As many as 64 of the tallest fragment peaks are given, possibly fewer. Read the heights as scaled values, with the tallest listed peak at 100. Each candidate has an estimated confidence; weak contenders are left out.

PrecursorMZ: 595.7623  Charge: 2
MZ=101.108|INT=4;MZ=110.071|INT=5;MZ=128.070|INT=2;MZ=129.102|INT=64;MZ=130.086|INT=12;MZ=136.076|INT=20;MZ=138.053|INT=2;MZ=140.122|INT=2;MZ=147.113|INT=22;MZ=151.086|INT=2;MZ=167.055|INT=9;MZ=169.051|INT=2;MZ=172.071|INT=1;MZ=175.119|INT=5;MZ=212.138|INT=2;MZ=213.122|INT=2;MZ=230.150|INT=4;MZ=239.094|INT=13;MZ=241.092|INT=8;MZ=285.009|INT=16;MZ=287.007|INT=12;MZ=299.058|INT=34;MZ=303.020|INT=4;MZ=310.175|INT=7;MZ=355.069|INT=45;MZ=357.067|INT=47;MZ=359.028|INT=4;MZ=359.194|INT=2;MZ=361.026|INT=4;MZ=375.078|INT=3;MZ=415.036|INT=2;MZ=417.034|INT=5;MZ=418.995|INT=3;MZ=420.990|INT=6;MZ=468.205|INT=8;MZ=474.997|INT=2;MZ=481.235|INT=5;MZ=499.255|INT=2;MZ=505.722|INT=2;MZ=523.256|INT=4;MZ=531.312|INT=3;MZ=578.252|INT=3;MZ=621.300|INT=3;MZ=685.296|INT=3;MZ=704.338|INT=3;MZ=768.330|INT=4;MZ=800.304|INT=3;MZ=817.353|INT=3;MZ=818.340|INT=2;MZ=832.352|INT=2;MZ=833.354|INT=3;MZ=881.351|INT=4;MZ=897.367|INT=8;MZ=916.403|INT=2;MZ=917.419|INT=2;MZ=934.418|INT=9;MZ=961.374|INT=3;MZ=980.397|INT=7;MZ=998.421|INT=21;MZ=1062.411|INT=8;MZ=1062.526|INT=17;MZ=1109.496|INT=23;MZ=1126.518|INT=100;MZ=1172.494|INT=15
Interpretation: KTEM[Oxidation]GM[Oxidation]GNYK
Conf.: very high, 99%
Mods: oxidation on M4 and oxidation on M6; Precursor mass error: -0.6 ppm; Taxon: Danio rerio; Neutral mass: 1189.510 Da; Order not fixed by the main ion series: G5-M6, G7-N8
Peak identities:
MZ=101.108|INT=4 a1+;MZ=110.071|INT=5 ?;MZ=128.070|INT=2 ?;MZ=129.102|INT=64 y1-H2O+;MZ=130.086|INT=12 y1-NH3+;MZ=136.076|INT=20 Y immonium;MZ=138.053|INT=2 ?;MZ=140.122|INT=2 ?;MZ=147.113|INT=22 y1+;MZ=151.086|INT=2 ?;MZ=167.055|INT=9 ?;MZ=169.051|INT=2 ?;MZ=172.071|INT=1 ?;MZ=175.119|INT=5 ?;MZ=212.138|INT=2 b2-H2O+;MZ=213.122|INT=2 b2-NH3+;MZ=230.150|INT=4 b2+;MZ=239.094|INT=13 ?;MZ=241.092|INT=8 ?;MZ=285.009|INT=16 ?;MZ=287.007|INT=12 ?;MZ=299.058|INT=34 ?;MZ=303.020|INT=4 ?;MZ=310.175|INT=7 y2+;MZ=355.069|INT=45 ?;MZ=357.067|INT=47 ?;MZ=359.028|INT=4 ?;MZ=359.194|INT=2 b3+;MZ=361.026|INT=4 ?;MZ=375.078|INT=3 ?;MZ=415.036|INT=2 ?;MZ=417.034|INT=5 ?;MZ=418.995|INT=3 ?;MZ=420.990|INT=6 ?;MZ=468.205|INT=8 ?;MZ=474.997|INT=2 ?;MZ=481.235|INT=5 y4+;MZ=499.255|INT=2 ?;MZ=505.722|INT=2 ?;MZ=523.256|INT=4 ?;MZ=531.312|INT=3 ?;MZ=578.252|INT=3 ?;MZ=621.300|INT=3 y6-CH4SO+;MZ=685.296|INT=3 y6+;MZ=704.338|INT=3 ?;MZ=768.330|INT=4 y7-CH4SO+;MZ=800.304|INT=3 ?;MZ=817.353|INT=3 b8-CH4SO+;MZ=818.340|INT=2 ?;MZ=832.352|INT=2 ?;MZ=833.354|INT=3 ?;MZ=881.351|INT=4 b8+;MZ=897.367|INT=8 ?;MZ=916.403|INT=2 ?;MZ=917.419|INT=2 ?;MZ=934.418|INT=9 ?;MZ=961.374|INT=3 y8+;MZ=980.397|INT=7 ?;MZ=998.421|INT=21 y9-CH4SO+;MZ=1062.411|INT=8 y9+;MZ=1062.526|INT=17 ?;MZ=1109.496|INT=23 ?;MZ=1126.518|INT=100 ?;MZ=1172.494|INT=15 ?

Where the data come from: The material is from Danio rerio. Protein cleavage by trypsin. Instrument used: Q Exactive. Peaks come from MaxQuant's processed lists, in which most multiply charged fragments are given as 1+.